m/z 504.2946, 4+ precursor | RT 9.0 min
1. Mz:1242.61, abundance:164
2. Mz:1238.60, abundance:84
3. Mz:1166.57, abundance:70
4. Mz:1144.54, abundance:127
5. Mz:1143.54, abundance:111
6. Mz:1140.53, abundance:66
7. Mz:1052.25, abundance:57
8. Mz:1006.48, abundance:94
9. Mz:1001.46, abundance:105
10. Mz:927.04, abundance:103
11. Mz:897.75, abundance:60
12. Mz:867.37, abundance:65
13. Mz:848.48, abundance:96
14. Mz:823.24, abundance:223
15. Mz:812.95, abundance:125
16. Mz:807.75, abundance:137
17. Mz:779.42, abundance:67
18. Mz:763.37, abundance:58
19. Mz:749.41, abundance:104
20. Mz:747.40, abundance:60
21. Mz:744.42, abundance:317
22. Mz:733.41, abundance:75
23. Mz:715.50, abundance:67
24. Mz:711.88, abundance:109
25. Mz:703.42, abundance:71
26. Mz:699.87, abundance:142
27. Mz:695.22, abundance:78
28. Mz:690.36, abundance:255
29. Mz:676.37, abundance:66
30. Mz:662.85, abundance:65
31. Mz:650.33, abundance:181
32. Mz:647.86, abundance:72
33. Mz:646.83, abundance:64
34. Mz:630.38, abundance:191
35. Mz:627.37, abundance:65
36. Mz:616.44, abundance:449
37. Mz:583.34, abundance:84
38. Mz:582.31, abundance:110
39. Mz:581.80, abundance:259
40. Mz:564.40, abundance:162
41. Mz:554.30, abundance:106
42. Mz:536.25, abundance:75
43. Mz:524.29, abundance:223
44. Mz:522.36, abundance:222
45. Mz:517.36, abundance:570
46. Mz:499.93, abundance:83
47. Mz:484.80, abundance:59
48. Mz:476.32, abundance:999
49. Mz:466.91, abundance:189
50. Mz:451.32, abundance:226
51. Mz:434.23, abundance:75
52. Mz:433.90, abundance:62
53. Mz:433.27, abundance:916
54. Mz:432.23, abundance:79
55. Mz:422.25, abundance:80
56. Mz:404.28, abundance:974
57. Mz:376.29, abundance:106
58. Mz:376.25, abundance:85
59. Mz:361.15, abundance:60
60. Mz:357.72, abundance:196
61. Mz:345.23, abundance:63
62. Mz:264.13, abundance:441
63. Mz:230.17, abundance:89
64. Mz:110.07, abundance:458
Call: (tmtpro)-VLVVHDGFEGLAK(tmtpro) with a sodium ion in place of a proton (+21.982 Da) (unlocalised) (90%)
From protein: ATP-dependent 6-phosphofructokinase, muscle type (PFKM, P08237) | Position in protein: 433-445 | Organism: Homo sapiens | Observed mass: 2013.149 Da
Assigned peaks:
1. Mz:1242.61, abundance:164, assignment:none
2. Mz:1238.60, abundance:84, assignment:none
3. Mz:1166.57, abundance:70, assignment:none
4. Mz:1144.54, abundance:127, assignment:none
5. Mz:1143.54, abundance:111, assignment:none
6. Mz:1140.53, abundance:66, assignment:none
7. Mz:1052.25, abundance:57, assignment:none
8. Mz:1006.48, abundance:94, assignment:none
9. Mz:1001.46, abundance:105, assignment:none
10. Mz:927.04, abundance:103, assignment:none
11. Mz:897.75, abundance:60, assignment:none
12. Mz:867.37, abundance:65, assignment:none
13. Mz:848.48, abundance:96, assignment:none
14. Mz:823.24, abundance:223, assignment:none
15. Mz:812.95, abundance:125, assignment:none
16. Mz:807.75, abundance:137, assignment:none
17. Mz:779.42, abundance:67, assignment:none
18. Mz:763.37, abundance:58, assignment:none
19. Mz:749.41, abundance:104, assignment:y_11^2
20. Mz:747.40, abundance:60, assignment:none
21. Mz:744.42, abundance:317, assignment:none
22. Mz:733.41, abundance:75, assignment:none
23. Mz:715.50, abundance:67, assignment:b_4
24. Mz:711.88, abundance:109, assignment:none
25. Mz:703.42, abundance:71, assignment:none
26. Mz:699.87, abundance:142, assignment:y_10^2
27. Mz:695.22, abundance:78, assignment:none
28. Mz:690.36, abundance:255, assignment:b_10^2
29. Mz:676.37, abundance:66, assignment:none
30. Mz:662.85, abundance:65, assignment:none
31. Mz:650.33, abundance:181, assignment:y_9^2
32. Mz:647.86, abundance:72, assignment:none
33. Mz:646.83, abundance:64, assignment:none
34. Mz:630.38, abundance:191, assignment:none
35. Mz:627.37, abundance:65, assignment:none
36. Mz:616.44, abundance:449, assignment:b_3
37. Mz:583.34, abundance:84, assignment:none
38. Mz:582.31, abundance:110, assignment:none
39. Mz:581.80, abundance:259, assignment:y_8^2
40. Mz:564.40, abundance:162, assignment:none
41. Mz:554.30, abundance:106, assignment:none
42. Mz:536.25, abundance:75, assignment:none
43. Mz:524.29, abundance:223, assignment:y_7^2
44. Mz:522.36, abundance:222, assignment:y_2
45. Mz:517.36, abundance:570, assignment:b_2
46. Mz:499.93, abundance:83, assignment:y_11^3
47. Mz:484.80, abundance:59, assignment:none
48. Mz:476.32, abundance:999, assignment:none
49. Mz:466.91, abundance:189, assignment:y_10^3
50. Mz:451.32, abundance:226, assignment:y_1
51. Mz:434.23, abundance:75, assignment:none
52. Mz:433.90, abundance:62, assignment:y_9^3
53. Mz:433.27, abundance:916, assignment:none
54. Mz:432.23, abundance:79, assignment:none
55. Mz:422.25, abundance:80, assignment:y_5^2
56. Mz:404.28, abundance:974, assignment:b_1
57. Mz:376.29, abundance:106, assignment:a_1
58. Mz:376.25, abundance:85, assignment:none
59. Mz:361.15, abundance:60, assignment:none
60. Mz:357.72, abundance:196, assignment:none
61. Mz:345.23, abundance:63, assignment:none
62. Mz:264.13, abundance:441, assignment:none
63. Mz:230.17, abundance:89, assignment:none
64. Mz:110.07, abundance:458, assignment:H immonium

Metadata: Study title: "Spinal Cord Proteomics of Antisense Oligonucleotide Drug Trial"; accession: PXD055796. Sample species: Homo sapiens. Conditions of this sample: run type: fraction series; material: spinal cord tissue; extract: high-pH reversed-phase peptide fraction; fraction: 06. Digestion: trypsin. The fragmentation method was HCD, and the measurements were made on Orbitrap Astral.